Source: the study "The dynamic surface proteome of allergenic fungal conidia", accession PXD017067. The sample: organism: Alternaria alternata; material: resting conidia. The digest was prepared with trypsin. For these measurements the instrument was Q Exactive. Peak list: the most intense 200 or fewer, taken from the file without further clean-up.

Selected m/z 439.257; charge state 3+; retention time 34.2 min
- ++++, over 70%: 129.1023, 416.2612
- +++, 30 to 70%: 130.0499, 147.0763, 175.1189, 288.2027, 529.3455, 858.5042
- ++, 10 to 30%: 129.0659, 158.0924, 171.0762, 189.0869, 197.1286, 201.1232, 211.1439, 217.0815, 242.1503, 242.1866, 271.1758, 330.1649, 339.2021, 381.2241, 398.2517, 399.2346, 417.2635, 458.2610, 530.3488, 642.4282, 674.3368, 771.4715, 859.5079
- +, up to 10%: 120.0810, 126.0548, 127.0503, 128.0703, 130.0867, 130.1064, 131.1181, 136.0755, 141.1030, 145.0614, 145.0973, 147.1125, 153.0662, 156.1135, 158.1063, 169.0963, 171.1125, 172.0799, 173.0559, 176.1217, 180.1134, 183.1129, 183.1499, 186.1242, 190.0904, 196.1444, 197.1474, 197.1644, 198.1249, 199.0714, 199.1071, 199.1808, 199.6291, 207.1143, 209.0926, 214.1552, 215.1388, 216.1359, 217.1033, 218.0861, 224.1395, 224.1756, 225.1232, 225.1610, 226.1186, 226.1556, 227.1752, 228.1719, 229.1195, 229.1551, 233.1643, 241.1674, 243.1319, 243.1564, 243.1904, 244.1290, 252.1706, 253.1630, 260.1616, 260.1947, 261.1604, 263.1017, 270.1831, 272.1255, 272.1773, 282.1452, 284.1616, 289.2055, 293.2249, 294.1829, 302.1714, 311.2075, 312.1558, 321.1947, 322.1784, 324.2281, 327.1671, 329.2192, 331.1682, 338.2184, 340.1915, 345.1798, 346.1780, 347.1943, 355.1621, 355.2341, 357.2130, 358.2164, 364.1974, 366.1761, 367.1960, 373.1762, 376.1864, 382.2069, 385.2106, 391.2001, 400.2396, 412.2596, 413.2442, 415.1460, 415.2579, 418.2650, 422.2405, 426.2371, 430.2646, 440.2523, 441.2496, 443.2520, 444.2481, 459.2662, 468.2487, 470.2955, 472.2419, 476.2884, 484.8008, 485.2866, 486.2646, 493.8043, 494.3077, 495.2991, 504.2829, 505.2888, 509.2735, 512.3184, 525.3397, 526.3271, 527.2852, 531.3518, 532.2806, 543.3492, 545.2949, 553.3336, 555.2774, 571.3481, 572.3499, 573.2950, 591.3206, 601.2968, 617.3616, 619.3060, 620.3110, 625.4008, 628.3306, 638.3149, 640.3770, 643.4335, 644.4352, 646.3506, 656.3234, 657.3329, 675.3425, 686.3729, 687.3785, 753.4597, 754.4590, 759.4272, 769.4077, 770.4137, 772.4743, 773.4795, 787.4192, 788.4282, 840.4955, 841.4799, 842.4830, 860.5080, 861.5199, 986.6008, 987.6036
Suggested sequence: TDLKSELIQLR
Certainty: 0.99
PTMs: none | Calculated mass: 1314.7507 Da | Intensity explained: 61% | Cleavages seen: 9 of 10 | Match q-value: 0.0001 | From protein: 60S ribosomal protein-like protein L35 (AA0117_g150, A0A177DRK0) | Protein positions: 24-34 | Neutral mass: 1314.749 Da | Stretches of unproven order: T1-D2
Annotated peaks: 175.1189 is y1+ +R, 288.2027 is y2+ +L, 416.2612 is y3+ +Q, 529.3455 is y4+ +I, 642.4282 is y5+ +L, 771.4715 is y6+ +E, 858.5042 is y7+ +S, 986.6008 is y8+ +K, 493.8043 is y8++, 217.0815 is b2+ +TD, 330.1649 is b3+ +L, 458.2610 is b4+ +K, 545.2949 is b5+ +S, 674.3368 is b6+ +E, 787.4192 is b7+ +L, 158.0924 is y1-NH3+, 271.1758 is y2-NH3+, 398.2517 is y3-H2O+, 399.2346 is y3-NH3+, 512.3184 is y4-NH3+, 625.4008 is y5-NH3+, 753.4597 is y6-H2O+, 840.4955 is y7-H2O+, 841.4799 is y7-NH3+, 484.8008 is y8-H2O++, 485.2866 is y8-NH3++, 199.0714 is b2-H2O+, 312.1558 is b3-H2O+, 527.2852 is b5-H2O+, 656.3234 is b6-H2O+, 769.4077 is b7-H2O+, 385.2106 is b7-H2O++, 189.0869 is a2+, 302.1714 is a3+, 430.2646 is a4+, 759.4272 is a7+, 198.1249 is internal KS-H2O, 199.1808 is internal LI-CO, 201.1232 is internal DL-CO, 214.1552 is internal IQ-CO, 215.1388 is internal EL-CO, 216.1359 is internal KS, 225.1232 is internal EL-H2O, 227.1752 is internal LI, 229.1195 is internal DL, 242.1503 is internal IQ, 242.1866 is internal LK, 243.1319 is internal EL, 311.2075 is internal LKS-H2O, 327.1671 is internal KSE-H2O, 329.2192 is internal LKS, 345.1798 is internal KSE, 355.2341 is internal LIQ, 357.2130 is internal DLK, 443.2520 is internal SELI, 444.2481 is internal DLKS, 176.1217 is y1+ isotope, 190.0904 is a2+ isotope, 218.0861 is b2+ isotope, 243.1564 is internal IQ isotope, 243.1904 is internal LK isotope, 272.1773 is y2-NH3+ isotope, 289.2055 is y2+ isotope, 331.1682 is b3+ isotope, 358.2164 is internal DLK isotope, 400.2396 is y3-NH3+ isotope, 417.2635 is y3+ isotope, 418.2650 is y3+ 2nd isotope, 459.2662 is b4+ isotope, 494.3077 is y8++ isotope, 530.3488 is y4+ isotope, 531.3518 is y4+ 2nd isotope, 643.4335 is y5+ isotope, 644.4352 is y5+ 2nd isotope, 657.3329 is b6-H2O+ isotope, 675.3425 is b6+ isotope, 754.4590 is y6-H2O+ isotope, 770.4137 is b7-H2O+ isotope, 772.4743 is y6+ isotope, 773.4795 is y6+ 2nd isotope, 788.4282 is b7+ isotope, 842.4830 is y7-NH3+ isotope, 859.5079 is y7+ isotope, 860.5080 is y7+ 2nd isotope, 987.6036 is y8+ isotope